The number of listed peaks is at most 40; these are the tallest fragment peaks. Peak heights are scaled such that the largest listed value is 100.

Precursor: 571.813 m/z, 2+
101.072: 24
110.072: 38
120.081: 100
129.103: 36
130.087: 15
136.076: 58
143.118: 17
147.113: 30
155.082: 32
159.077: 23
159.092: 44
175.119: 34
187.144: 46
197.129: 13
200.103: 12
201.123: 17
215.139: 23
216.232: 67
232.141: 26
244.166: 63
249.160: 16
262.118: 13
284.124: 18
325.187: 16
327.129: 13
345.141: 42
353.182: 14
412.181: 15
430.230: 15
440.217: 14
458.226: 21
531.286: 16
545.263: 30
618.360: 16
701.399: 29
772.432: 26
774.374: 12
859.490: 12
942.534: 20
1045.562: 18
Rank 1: PGEQIFNLPK
Est. probability: 0.99
Monoisotopic mass: 1141.6132 Da; Share of listed intensity explained: 36%; Bonds covered: 7 of 9; Neutral mass: 1141.611 Da; Cleavage: one end was not made by the enzyme
Assigned peaks:
101.072: 24 (imm. Q)
110.072: 38 (unassigned)
120.081: 100 (imm. F)
129.103: 36 (y1-H2O)
130.087: 15 (y1-NH3)
136.076: 58 (unassigned)
143.118: 17 (unassigned)
147.113: 30 (y1)
155.082: 32 (b2)
159.077: 23 (unassigned)
159.092: 44 (unassigned)
175.119: 34 (unassigned)
187.144: 46 (unassigned)
197.129: 13 (unassigned)
200.103: 12 (unassigned)
201.123: 17 (unassigned)
215.139: 23 (unassigned)
216.232: 67 (unassigned)
232.141: 26 (unassigned)
244.166: 63 (y2)
249.160: 16 (unassigned)
262.118: 13 (unassigned)
284.124: 18 (b3)
325.187: 16 (int NLP)
327.129: 13 (unassigned)
345.141: 42 (unassigned)
353.182: 14 (unassigned)
412.181: 15 (b4)
430.230: 15 (unassigned)
440.217: 14 (unassigned)
458.226: 21 (unassigned)
531.286: 16 (unassigned)
545.263: 30 (unassigned)
618.360: 16 (y5)
701.399: 29 (unassigned)
772.432: 26 (unassigned)
774.374: 12 (unassigned)
859.490: 12 (y7)
942.534: 20 (unassigned)
1045.562: 18 (y9)

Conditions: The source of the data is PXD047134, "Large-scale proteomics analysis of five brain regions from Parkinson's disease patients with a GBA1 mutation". The sample was prepared from Homo sapiens. The sample: material: brain tissue; clinical group: idiopathic Parkinson's disease. Peptides were generated by digestion with trypsin. Instrument: Q Exactive HF (fragmentation by HCD).